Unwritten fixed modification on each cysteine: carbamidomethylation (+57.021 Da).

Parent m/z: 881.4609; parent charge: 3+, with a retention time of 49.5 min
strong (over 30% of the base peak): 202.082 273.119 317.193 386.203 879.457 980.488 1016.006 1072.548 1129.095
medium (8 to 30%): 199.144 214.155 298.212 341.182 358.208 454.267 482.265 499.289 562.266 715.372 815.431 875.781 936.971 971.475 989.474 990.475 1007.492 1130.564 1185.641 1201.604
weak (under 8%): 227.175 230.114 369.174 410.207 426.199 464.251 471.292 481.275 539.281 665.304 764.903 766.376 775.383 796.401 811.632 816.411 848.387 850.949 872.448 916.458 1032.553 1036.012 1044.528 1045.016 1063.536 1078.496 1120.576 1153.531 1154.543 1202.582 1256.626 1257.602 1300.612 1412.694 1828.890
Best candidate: SNAILLASDGATVGVGMGQVNRVDAAR (prob. 99%)
Modified residues: none
Formula: C109H188N36O38S
Share of listed intensity explained: 76%
Cleavages seen: 13 of 26
Organism: Frankia alni
Measured neutral mass: 2641.361 Da
Order taken from the database: S1-N2, G14-D24, A25-R27
Peak labels: 317.193 y3; 715.372 y14^2; 764.903 y15^2; 815.431 y16^2; 850.949 y17^2; 879.457 y18^2; 936.971 y19^2; 980.488 y20^2; 1016.006 y21^2; 1072.548 y22^2; 1129.095 y23^2; 1185.641 y24^2; 202.082 b2; 273.119 b3; 386.203 b4; 499.289 b5; 1256.626 y12-NH3; 1412.694 y14-NH3; 971.475 y20-H2O^2; 1007.492 y21-NH3^2; 1063.536 y22-H2O^2; 1120.576 y23-NH3^2; 369.174 b4-NH3; 481.275 b5-H2O; 482.265 b5-NH3; 358.208 a4; 471.292 a5; 875.781 p-NH3^3; 227.175 int. IL; 230.114 int. GAT; 298.212 int. AIL

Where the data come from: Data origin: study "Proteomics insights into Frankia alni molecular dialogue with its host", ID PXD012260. This one is from Frankia alni ACN14a. Recorded for this sample: strain: ACN14a. Proteolysis: trypsin. The instrument in this experiment was Q Exactive.